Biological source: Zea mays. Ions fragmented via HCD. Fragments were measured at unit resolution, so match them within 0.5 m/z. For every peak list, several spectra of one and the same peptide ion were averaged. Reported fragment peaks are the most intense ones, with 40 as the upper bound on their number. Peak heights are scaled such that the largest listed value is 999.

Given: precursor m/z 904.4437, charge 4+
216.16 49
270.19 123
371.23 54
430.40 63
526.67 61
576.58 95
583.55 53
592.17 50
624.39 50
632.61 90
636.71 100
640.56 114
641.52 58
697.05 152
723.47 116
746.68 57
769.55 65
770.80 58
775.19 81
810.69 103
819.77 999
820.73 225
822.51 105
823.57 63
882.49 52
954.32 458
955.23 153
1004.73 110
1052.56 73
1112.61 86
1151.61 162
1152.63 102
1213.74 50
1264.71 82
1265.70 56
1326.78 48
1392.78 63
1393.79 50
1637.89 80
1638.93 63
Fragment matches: 430.40 = y4+, 769.55 = y7+, 882.49 = y8+, 1213.74 = y11+, 1637.89 = y15+, 819.77 = y15++, 954.32 = y18++, 636.71 = y18+++, 1004.73 = y19++, 723.47 = b6+, 822.51 = b7+, 1151.61 = b10+, 576.58 = b10++, 1264.71 = b11+, 1392.78 = b12+, 697.05 = b12++, 810.69 = y15-H2O++, 632.61 = y6+ or b11++, 823.57 = b7+ 13C, 1152.63 = b10+ 13C, 1265.70 = b11+ 13C, 1393.79 = b12+ 13C, 1638.93 = y15+ 13C
Possible peptides:
- VPEEHMVSLELQSQTPGDPPTETETLHSDAIVK 99%
PTMs: none
Matched intensity: 70%
Cleavages seen: 12 of 32
Residues the ladder does not order: V1-M6, S8-E10, S13-Q14, P16-D18, P19-E22, T23-T25, H27-D29, A30-K33